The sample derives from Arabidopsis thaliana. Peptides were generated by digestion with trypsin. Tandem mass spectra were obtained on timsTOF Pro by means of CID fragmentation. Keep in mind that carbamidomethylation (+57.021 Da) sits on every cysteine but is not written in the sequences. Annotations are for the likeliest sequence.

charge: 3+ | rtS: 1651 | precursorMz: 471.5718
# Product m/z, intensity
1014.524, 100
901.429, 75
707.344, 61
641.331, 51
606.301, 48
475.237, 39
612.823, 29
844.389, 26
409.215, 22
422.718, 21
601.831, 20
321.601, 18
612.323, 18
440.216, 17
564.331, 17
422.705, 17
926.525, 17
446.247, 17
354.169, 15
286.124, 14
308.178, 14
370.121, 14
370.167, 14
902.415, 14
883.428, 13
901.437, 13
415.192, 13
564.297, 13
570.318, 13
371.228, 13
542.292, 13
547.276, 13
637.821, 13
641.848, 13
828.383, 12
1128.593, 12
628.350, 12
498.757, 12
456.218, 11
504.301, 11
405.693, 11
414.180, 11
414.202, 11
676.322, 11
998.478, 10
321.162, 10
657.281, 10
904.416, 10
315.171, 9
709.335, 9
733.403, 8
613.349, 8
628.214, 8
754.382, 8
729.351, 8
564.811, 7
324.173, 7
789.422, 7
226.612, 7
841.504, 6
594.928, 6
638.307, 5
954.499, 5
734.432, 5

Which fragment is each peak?
641.331: y11++; 475.237: y3; 612.823: y10++; 844.389: y6; 422.705: y6++; 354.169: y5++; 286.124: b3; 564.297: y9++; 414.180: y6-NH3++; 321.162: y2-NH3; 789.422: b8-H2O

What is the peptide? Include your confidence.
MGPILGHTMHYR - confident

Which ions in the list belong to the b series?
b3.

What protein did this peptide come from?
Large ribosomal subunit protein uL23cz/uL23cy (rpl23-A, P61845), residues 62 to 73.

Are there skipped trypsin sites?
It has none.